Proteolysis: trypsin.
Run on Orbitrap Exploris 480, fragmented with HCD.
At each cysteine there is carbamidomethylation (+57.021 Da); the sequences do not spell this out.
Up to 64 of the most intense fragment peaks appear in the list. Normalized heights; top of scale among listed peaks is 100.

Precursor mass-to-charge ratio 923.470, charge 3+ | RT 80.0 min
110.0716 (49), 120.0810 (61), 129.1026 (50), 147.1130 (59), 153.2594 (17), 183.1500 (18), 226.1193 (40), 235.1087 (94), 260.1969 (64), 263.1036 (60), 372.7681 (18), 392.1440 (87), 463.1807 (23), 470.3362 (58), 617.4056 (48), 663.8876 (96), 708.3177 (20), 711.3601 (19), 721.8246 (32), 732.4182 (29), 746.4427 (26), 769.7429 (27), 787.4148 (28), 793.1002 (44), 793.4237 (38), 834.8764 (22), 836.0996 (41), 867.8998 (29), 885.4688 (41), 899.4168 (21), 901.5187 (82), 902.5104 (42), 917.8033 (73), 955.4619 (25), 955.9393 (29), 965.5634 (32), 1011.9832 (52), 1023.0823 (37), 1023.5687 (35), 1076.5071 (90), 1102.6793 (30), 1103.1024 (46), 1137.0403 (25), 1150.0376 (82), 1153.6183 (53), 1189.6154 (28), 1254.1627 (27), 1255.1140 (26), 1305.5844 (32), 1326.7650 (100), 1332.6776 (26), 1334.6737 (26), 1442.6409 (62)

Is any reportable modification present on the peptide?
No modification to report.

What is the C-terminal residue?
Lysine, i.e. K.

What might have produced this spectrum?
DFEATCDKPQIHPQEIIEFPILK [secure]

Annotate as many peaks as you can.
1326.77 (y11) | 663.89 (y11(2+)) | 235.11 (a2) | 1076.51 (b18(2+)) | 392.14 (b3) | 901.52 (y15(2+)) | 1150.04 (b19(2+)) | 917.80 (parent-NH3(3+)) | 260.20 (y2) | 1442.64 (b12) | 120.08 (imm(F)) | 263.10 (b2) | 147.11 (y1) | 470.34 (y4) | 1153.62 (y19(2+)) | 1011.98 (b17(2+)) | 129.10 (y1-H2O) | 110.07 (imm(H)) | 617.41 (y5) | 1103.10 (y18(2+)) | 226.12 (internal-PQ) | 1023.08 (y17(2+)) | 1305.58 (b11) | 721.82 (b12(2+)) | 965.56 (y16(2+)) | 732.42 (y12(2+)) | 1255.11 (b21(2+)) | 746.44 (y6) | 463.18 (b4)

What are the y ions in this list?
y1, y2, y4, y5, y6, y11, y12, y15, y16, y17, y18 and y19.

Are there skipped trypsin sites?
No missed sites.

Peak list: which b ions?
b2, b3, b4, b11, b12, b17, b18, b19 and b21.